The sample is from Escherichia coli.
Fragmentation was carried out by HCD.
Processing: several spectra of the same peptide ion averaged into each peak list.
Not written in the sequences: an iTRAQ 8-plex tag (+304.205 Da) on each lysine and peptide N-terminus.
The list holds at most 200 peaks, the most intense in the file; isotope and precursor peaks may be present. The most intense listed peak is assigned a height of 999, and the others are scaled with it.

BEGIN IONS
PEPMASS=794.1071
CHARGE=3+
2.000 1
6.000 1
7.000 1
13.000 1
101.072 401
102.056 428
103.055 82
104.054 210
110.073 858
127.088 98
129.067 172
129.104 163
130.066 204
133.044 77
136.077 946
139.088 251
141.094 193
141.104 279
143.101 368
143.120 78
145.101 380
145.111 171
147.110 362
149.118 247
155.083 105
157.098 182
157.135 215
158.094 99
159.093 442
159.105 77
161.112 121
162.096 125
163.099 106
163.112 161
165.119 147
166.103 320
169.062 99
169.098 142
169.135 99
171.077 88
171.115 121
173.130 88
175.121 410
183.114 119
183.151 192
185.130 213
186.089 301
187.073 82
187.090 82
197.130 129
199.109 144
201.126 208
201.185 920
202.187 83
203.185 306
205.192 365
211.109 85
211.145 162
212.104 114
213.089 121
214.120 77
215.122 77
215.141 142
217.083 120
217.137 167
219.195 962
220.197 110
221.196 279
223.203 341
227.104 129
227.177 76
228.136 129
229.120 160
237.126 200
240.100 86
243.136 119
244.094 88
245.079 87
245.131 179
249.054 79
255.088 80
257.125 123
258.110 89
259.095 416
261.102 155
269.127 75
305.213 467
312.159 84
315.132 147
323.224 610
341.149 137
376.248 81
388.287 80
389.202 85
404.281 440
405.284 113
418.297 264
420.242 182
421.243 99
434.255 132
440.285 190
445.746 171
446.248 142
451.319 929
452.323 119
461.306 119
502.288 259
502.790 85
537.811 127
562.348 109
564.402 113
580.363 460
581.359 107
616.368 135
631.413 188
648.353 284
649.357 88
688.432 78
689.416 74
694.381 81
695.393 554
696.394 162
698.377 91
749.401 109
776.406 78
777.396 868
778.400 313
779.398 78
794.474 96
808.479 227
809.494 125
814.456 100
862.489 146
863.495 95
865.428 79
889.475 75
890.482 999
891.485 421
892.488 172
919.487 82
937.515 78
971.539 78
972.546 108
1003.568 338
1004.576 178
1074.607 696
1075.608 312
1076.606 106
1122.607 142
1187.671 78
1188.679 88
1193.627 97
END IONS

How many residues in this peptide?
16 residues long.

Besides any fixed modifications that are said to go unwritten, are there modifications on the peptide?
Yes. Modification entry: deamidation on N14.

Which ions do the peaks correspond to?
m/z 890.482: b_5
m/z 451.319: y_1
m/z 777.396: b_4
m/z 1074.607: b_7
m/z 695.393: y_3
m/z 305.213: intact tag
m/z 580.363: y_2
m/z 102.056: imm(E)
m/z 891.485: b_5 M+1
m/z 101.072: imm(Q)
m/z 1003.568: b_6
m/z 778.400: b_4 M+1
m/z 1075.608: b_7 M+1
m/z 648.353: b_3
m/z 808.479: y_4
m/z 420.242: b_1
m/z 1004.576: b_6 M+1
m/z 892.488: b_5 M+2
m/z 696.394: y_3 M+1
m/z 315.132: int GQE
m/z 862.489: a_5
m/z 1122.607: y_7
m/z 809.494: y_4 M+1
m/z 257.125: int AGQ
m/z 452.323: y_1 M+1
m/z 749.401: a_4
m/z 562.348: y_2-H2O
m/z 581.359: y_2 M+1
m/z 1076.606: b_7 M+2
m/z 421.243: b_1 M+1
m/z 1193.627: y_8
m/z 863.495: a_5 M+1
m/z 649.357: b_3 M+1
m/z 779.398: b_4 M+2
m/z 937.515: y_5

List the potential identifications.
DLDEIIAIAGQELN[Deamidated]EK
Confidence in the match: high, 99%
Other contenders: none close

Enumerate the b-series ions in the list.
b1, b3, b4, b5, b6 and b7.

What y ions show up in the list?
y1, y2, y3, y4, y5, y7 and y8.

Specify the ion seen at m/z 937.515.
Ion: y_5. m/z: 937.515. Corresponds to the last 5 residues (ELNEK), charge 1+.